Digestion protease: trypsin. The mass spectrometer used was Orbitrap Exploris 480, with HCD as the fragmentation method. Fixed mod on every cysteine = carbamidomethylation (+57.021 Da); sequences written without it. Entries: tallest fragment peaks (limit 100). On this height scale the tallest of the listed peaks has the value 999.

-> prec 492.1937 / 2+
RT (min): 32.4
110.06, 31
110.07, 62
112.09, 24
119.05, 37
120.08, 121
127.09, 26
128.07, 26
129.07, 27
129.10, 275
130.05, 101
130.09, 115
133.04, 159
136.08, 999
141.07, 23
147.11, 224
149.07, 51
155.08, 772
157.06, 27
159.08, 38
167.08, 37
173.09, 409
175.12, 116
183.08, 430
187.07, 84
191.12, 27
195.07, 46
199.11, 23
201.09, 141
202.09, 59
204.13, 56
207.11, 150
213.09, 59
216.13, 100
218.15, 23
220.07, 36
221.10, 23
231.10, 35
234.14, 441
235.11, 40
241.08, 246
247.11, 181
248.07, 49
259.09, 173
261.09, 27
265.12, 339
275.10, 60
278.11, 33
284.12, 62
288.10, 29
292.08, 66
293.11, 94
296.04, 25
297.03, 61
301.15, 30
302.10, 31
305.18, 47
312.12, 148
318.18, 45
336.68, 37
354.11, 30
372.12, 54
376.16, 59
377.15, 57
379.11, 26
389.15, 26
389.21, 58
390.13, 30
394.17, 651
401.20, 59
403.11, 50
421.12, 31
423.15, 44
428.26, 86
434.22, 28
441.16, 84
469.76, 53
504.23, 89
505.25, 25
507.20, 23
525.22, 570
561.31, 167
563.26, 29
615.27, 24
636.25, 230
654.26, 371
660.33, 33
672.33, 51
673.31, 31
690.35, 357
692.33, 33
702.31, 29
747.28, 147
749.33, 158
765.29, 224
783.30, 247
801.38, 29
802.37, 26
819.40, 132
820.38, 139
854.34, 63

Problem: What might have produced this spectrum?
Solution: EAEEMCSK - 99%

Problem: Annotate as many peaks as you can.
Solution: 147.11 -> y1, 234.14 -> y2, 394.17 -> y3, 525.22 -> y4, 654.26 -> y5, 783.30 -> y6, 854.34 -> y7, 201.09 -> b2, 129.10 -> y1-H2O, 130.09 -> y1-NH3, 216.13 -> y2-H2O, 376.16 -> y3-H2O, 377.15 -> y3-NH3, 507.20 -> y4-H2O, 636.25 -> y5-H2O, 765.29 -> y6-H2O, 183.08 -> b2-H2O, 312.12 -> b3-H2O, 441.16 -> b4-H2O, 173.09 -> a2, 372.12 -> EEM-H2O internal, 379.11 -> MCS internal, 390.13 -> EEM internal, 403.11 -> EMC-H2O internal, 421.12 -> EMC internal, 133.04 -> immonium C(cam)